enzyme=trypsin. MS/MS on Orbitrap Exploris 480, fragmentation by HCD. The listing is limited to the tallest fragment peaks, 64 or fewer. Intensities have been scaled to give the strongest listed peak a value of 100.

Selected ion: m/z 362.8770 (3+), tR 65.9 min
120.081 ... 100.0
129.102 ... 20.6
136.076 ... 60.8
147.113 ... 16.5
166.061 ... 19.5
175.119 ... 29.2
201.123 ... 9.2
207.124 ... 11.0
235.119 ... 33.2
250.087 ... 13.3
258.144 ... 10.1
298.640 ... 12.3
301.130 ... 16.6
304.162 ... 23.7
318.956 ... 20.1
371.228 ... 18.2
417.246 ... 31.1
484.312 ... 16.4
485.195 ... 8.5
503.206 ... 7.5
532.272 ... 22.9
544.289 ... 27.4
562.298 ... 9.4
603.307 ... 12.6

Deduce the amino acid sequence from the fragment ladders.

The precursor has m/z 362.8770 and charge 3+, which gives a neutral mass of 1085.609 Da.

With water plus a proton (19.018) as the starting point, the y ladder from the C-terminus reads:
y1 175.119: +156.101 = R
y2 304.162: +129.043 = E
y3 417.246: +113.084 = L/I
y4 532.272: +115.026 = D
y5 603.307: +71.035 = A
Intact peptide (MH+) less the final y ion: 483.31 = residues not identified by this step

Reading from the N-terminal end, the b series starts at a proton (1.007):
b2 258.144: +257.137 = a gap that fits E + K, or R + T (order open)
b3 371.228: +113.084 = L/I
b4 484.312: +113.084 = L/I

So far the sequence reads [gap 257.137]LLADLER, with masses in place of the unread parts. Mass does not tell L from I, so L stands for either.

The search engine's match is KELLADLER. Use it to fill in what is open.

Gap 257.137 -> KE (257.138)
Its calculated mass is 1085.608 Da, and the precursor gives 1085.609.

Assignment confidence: 0.99
Ions assigned: y1 +R (175.12), y2 +E (304.16), y3 +L (417.25), y4 +D (532.27), y5 +A (603.31), b2 +KE (258.14), b3 +L (371.23), b4 +L (484.31)